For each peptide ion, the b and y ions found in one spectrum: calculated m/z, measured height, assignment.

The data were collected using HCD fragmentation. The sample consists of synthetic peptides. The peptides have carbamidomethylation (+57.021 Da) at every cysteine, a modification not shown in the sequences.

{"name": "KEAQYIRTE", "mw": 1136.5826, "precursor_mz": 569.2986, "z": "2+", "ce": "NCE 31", "mass_to_charge": [258.14, 329.18, 405.21, 518.29, 681.36, 733.39, 809.42, 880.45, 1009.49], "y": [6, 7, 11, 15, 36, 3, 27, 100, 78], "ion": ["b2", "b3", "y3", "y4", "y5", "b6", "y6", "y7", "y8"]}

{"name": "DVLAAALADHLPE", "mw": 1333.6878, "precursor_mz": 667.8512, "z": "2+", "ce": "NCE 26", "mass_to_charge": [148.06, 215.10, 245.11, 328.19, 358.20, 399.22, 470.26, 495.26, 541.30, 560.80, 594.32, 610.28, 654.38, 681.32, 725.42, 794.40, 840.45, 865.44, 936.48, 977.51, 1007.52, 1090.59, 1120.60, 1187.64], "y": [36, 33, 100, 54, 8, 37, 14, 5, 29, 4, 9, 17, 18, 22, 7, 25, 3, 41, 48, 16, 34, 42, 7, 5], "ion": ["y1", "b2", "y2", "b3", "y3", "b4", "b5", "y4", "b6", "y11++", "b12++", "y5", "b7", "y6", "b8", "y7", "b9", "y8", "y9", "b10", "y10", "b11", "y11", "b12"]}

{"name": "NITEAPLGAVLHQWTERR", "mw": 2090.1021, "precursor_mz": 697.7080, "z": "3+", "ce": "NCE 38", "mass_to_charge": [175.12, 228.13, 329.18, 331.22, 563.30, 612.83, 648.35, 676.86, 733.40, 739.40, 747.39, 781.93, 817.45, 875.45, 881.97, 932.49, 1012.51, 1125.59, 1224.66, 1352.72], "y": [56, 30, 9, 8, 6, 5, 9, 17, 13, 4, 5, 83, 59, 8, 24, 100, 6, 5, 4, 4], "ion": ["y1", "b2", "b3", "y2", "y8++", "y9++", "y10++", "y11++", "y12++", "b7", "y5", "y13++", "y14++", "y6", "y15++", "y16++", "y7", "y8", "y9", "y11"]}

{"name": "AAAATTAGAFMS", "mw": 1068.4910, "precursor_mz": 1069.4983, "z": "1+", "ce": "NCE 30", "mass_to_charge": [143.08, 214.12, 237.09, 285.16, 386.20, 487.25, 558.29, 615.31, 686.35, 833.42], "y": [14, 70, 17, 75, 51, 59, 21, 100, 80, 32], "ion": ["b2", "b3", "y2", "b4", "b5", "b6", "b7", "b8", "b9", "b10"]}

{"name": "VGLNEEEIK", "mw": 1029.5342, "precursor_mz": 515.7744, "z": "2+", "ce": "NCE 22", "mass_to_charge": [147.11, 157.10, 260.20, 270.18, 381.19, 384.22, 389.24, 437.73, 466.24, 513.27, 518.28, 642.31, 647.32, 761.37, 771.35, 874.45, 884.44, 931.47], "y": [15, 17, 16, 14, 3, 5, 5, 37, 7, 3, 16, 2, 19, 69, 7, 35, 7, 100], "ion": ["y1", "b2", "y2", "b3", "y6++", "b4", "y3", "y7++", "y8++", "b5", "y4", "b6", "y5", "y6", "b7", "y7", "b8", "y8"]}

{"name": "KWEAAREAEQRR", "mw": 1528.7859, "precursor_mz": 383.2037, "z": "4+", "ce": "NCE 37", "mass_to_charge": [158.09, 175.12, 230.14, 330.18, 331.22, 362.86, 394.70, 400.53, 405.88, 459.28, 467.90, 508.27, 536.26, 543.79, 586.30, 600.29, 608.31], "y": [10, 100, 85, 28, 3, 23, 13, 5, 30, 8, 28, 7, 10, 20, 3, 43, 36], "ion": ["b2++", "y1", "y3++", "y5++", "y2", "y9+++", "y6++", "b10+++", "y10+++", "y3", "y11+++", "y8++", "b9++", "y9++", "b5", "b10++", "y10++"]}

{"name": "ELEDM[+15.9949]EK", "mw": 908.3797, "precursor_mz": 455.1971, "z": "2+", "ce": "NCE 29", "mass_to_charge": [147.11, 243.13, 276.16, 334.13, 390.68, 423.19, 538.22, 667.26, 780.34], "y": [35, 10, 18, 2, 2, 29, 73, 100, 4], "ion": ["y1", "b2", "y2", "y5++", "y6++", "y3", "y4", "y5", "y6"]}

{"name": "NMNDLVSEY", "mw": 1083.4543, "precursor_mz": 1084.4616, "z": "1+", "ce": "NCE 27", "mass_to_charge": [182.08, 246.09, 360.13, 398.16, 475.16, 588.24, 687.31, 774.35, 903.39], "y": [3, 38, 11, 5, 100, 75, 41, 8, 6], "ion": ["y1", "b2", "b3", "y3", "b4", "b5", "b6", "b7", "b8"]}

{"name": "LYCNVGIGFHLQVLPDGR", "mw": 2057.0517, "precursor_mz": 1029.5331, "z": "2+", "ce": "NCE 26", "mass_to_charge": [232.14, 444.22, 551.23, 557.30, 650.30, 656.37, 704.89, 707.32, 754.42, 784.43, 811.44, 820.40, 891.46, 897.52, 972.99, 1034.57, 1161.55, 1181.64, 1238.66, 1274.64, 1351.75, 1408.77, 1501.76, 1507.84, 1614.85, 1826.93], "y": [58, 83, 16, 35, 17, 18, 18, 16, 13, 26, 13, 13, 55, 34, 15, 21, 22, 23, 100, 22, 19, 99, 38, 17, 66, 27], "ion": ["y2", "y4", "b4", "y5", "b5", "y6", "y13++", "b6", "y14++", "y7", "y15++", "b7", "y16++", "y8", "y17++", "y9", "b10", "y10", "y11", "b11", "y12", "y13", "b13", "y14", "b14", "b16"]}

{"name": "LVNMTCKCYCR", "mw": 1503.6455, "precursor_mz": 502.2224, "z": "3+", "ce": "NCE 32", "mass_to_charge": [175.12, 213.16, 327.20, 335.15, 393.67, 473.69, 498.21, 524.21, 589.73, 646.75, 658.24, 696.29, 786.34, 946.37, 1047.42, 1178.46], "y": [11, 19, 4, 7, 4, 14, 18, 37, 27, 100, 46, 38, 24, 36, 42, 6], "ion": ["y1", "b2", "b3", "y2", "y5++", "y6++", "y3", "y7++", "y8++", "y9++", "y4", "y10++", "y5", "y6", "y7", "y8"]}

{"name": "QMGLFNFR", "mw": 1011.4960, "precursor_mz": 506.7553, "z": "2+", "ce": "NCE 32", "mass_to_charge": [175.12, 260.11, 292.15, 317.13, 322.19, 436.23, 583.30, 696.38, 753.40, 884.44], "y": [10, 4, 3, 3, 10, 29, 86, 11, 100, 15], "ion": ["y1", "b2", "y4++", "b3", "y2", "y3", "y4", "y5", "y6", "y7"]}

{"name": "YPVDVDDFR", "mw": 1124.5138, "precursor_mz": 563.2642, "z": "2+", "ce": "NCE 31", "mass_to_charge": [175.12, 261.12, 322.19, 360.19, 437.21, 475.22, 481.73, 552.24, 574.29, 651.31, 766.34, 804.34, 865.41, 962.46], "y": [18, 25, 71, 5, 7, 5, 100, 12, 2, 20, 71, 9, 53, 23], "ion": ["y1", "b2", "y2", "b3", "y3", "b4", "y8++", "y4", "b5", "y5", "y6", "b7", "y7", "y8"]}

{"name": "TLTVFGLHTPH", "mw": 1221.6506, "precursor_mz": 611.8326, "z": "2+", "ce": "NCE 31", "mass_to_charge": [156.08, 215.14, 253.13, 316.19, 331.17, 354.18, 404.71, 415.26, 454.24, 491.24, 504.77, 561.31, 604.32, 661.34, 808.41, 869.49, 907.48, 970.54, 1008.53, 1067.59], "y": [60, 89, 55, 59, 4, 20, 40, 9, 17, 23, 60, 9, 8, 51, 100, 3, 32, 7, 61, 3], "ion": ["y1", "b2", "y2", "b3", "y6++", "y3", "y7++", "b4", "y8++", "y4", "y9++", "y10++", "y5", "y6", "y7", "b8", "y8", "b9", "y9", "b10"]}

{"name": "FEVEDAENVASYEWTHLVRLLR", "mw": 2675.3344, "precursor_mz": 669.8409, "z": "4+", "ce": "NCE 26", "mass_to_charge": [175.12, 277.12, 376.19, 495.95, 504.33, 505.23, 524.96, 548.64, 581.66, 597.37, 619.68, 620.26, 661.89, 662.69, 686.37, 691.29, 724.71, 743.42, 767.73, 786.94, 800.75, 820.34, 822.45, 843.76, 871.99, 929.01, 934.38, 993.53, 1029.05, 1033.45, 1086.56, 1151.08], "y": [4, 65, 8, 4, 5, 2, 5, 9, 5, 9, 6, 3, 14, 3, 6, 3, 8, 17, 15, 60, 36, 5, 100, 2, 20, 24, 19, 15, 6, 5, 31, 4], "ion": ["y1", "b2", "b3", "y11+++", "y8++", "b4", "y12+++", "y13+++", "y14+++", "y9++", "y15+++", "b5", "y10++", "y16+++", "y17+++", "b6", "y18+++", "y11++", "y19+++", "y12++", "y20+++", "b7", "y13++", "y21+++", "y14++", "y15++", "b8", "y16++", "y17++", "b9", "y18++", "y19++"]}